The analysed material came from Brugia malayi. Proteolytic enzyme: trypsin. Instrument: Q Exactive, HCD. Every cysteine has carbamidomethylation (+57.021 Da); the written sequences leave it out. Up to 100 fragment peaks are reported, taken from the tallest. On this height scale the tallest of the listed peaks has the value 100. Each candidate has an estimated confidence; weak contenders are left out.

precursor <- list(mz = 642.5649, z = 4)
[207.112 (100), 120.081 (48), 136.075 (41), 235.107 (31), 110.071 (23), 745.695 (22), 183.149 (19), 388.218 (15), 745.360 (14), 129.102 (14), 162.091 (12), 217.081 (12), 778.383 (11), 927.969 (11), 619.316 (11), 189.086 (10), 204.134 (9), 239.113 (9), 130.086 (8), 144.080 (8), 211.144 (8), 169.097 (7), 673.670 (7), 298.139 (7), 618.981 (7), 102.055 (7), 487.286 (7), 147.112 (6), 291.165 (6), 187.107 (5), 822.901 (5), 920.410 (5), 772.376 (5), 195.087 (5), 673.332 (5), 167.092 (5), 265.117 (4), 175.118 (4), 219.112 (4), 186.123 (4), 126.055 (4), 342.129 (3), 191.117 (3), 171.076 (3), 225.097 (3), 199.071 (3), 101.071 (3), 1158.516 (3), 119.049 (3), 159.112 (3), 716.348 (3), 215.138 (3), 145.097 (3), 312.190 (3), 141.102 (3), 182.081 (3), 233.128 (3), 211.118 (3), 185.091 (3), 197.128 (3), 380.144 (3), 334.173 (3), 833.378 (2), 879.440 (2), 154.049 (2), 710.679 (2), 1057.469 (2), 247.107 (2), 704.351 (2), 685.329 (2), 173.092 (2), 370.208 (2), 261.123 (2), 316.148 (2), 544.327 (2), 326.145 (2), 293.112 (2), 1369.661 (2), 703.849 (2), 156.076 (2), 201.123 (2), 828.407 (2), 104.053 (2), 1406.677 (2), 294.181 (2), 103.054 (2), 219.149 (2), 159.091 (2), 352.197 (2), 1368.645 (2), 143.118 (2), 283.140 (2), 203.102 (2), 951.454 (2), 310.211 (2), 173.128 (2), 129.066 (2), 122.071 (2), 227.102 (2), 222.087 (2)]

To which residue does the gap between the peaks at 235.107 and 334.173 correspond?
They sit 99.066 apart, and that matches valine (V) (residue mass 99.068).

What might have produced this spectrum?
SFVSEYPITHSSFTRPEDVPSGK (near certain)

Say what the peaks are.
immonium E (102.055); immonium H (110.071); immonium F (120.081); y1-H2O (129.102); y1-NH3 (130.086); immonium Y (136.075); y1 (147.112); PI-CO internal (183.149); PS internal (185.091); y2-H2O (186.123); y2-NH3 (187.107); SE-CO internal (189.086); VP internal (197.128); SE-H2O internal (199.071); y2 (204.134); a2 (207.112); TH-CO internal (211.118); PI internal (211.144); IT internal (215.138); SE internal (217.081); HS internal (225.097); PE internal (227.102); YP-CO internal (233.128); b2 (235.107); TH internal (239.113); YP internal (261.123); EY-CO internal (265.117); y3 (291.165); EY internal (293.112); PIT-H2O internal (294.181); VSE-H2O internal (298.139); PIT internal (312.190); VSE internal (316.148); THS internal (326.145); b3 (334.173); PED internal (342.129); ITH internal (352.197); y4-H2O (370.208); SEY internal (380.144); y4 (388.218); y5 (487.286); y17+++ (618.981); y17+++ 13C (619.316); y18+++ (673.332); y18+++ 13C (673.670); y13++ (703.849); y13++ 13C (704.351); y19+++ (716.348); y20+++ (745.360); y20+++ 13C (745.695); y14++ (772.376); y21+++ (778.383); y15++ (822.901); y8 (828.407); y16++ (879.440); y17++ (927.969); y13 (1406.677)

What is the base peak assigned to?
The peak at m/z 207.112 belongs to a2, i.e. the first 2 residues (SF), charge 1+, minus CO.